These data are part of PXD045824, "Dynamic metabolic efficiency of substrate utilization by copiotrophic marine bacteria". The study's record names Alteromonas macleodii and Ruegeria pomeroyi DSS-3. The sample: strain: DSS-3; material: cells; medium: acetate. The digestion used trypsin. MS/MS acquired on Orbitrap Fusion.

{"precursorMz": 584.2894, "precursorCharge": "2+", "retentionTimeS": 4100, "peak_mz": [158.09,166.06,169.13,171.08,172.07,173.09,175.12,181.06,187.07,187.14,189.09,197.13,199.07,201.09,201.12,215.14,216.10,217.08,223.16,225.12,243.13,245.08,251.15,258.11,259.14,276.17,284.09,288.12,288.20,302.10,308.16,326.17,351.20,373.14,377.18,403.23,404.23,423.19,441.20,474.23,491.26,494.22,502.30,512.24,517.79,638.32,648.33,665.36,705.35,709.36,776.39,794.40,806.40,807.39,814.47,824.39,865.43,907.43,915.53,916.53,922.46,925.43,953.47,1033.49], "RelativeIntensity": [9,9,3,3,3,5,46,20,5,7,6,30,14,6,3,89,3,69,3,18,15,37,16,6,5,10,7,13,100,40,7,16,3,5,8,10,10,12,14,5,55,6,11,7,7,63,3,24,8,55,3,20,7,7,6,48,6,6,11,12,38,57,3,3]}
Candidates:
1) ELTDAFSQTR, 90%
Chemical formula: C49H78N14O19
Explained intensity: 55%
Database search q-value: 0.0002
Order not shown by the fragments: E1-L2
Fragment matches: 215.14 [a2], 217.08 [int. TD], 638.32 [y5], 925.43 [y8], 709.36 [y6], 491.26 [y4], 824.39 [y7], 175.12 [y1], 225.12 [b2-H2O], 326.17 [b3-H2O], 243.13 [b2], 441.20 [b4-H2O], 199.07 [int. TD-H2O], 288.12 [int. TDA], 276.17 [y2], 404.23 [y3], 158.09 [y1-NH3], 907.43 [y8-H2O], 189.09 [int. TD-CO], 474.23 [y4-NH3], 187.07 [int. DA], 259.14 [y2-NH3], 216.10 [int. SQ]
Probable co-eluting peptide: DEGAEYVDIR (2+), giving 245.08 [b2], 288.20 [y2], 302.10 [b3], 373.14 [b4], 403.23 [y3], 502.30 [y4], 665.36 [y5], 794.40 [y6], 922.46 [y8]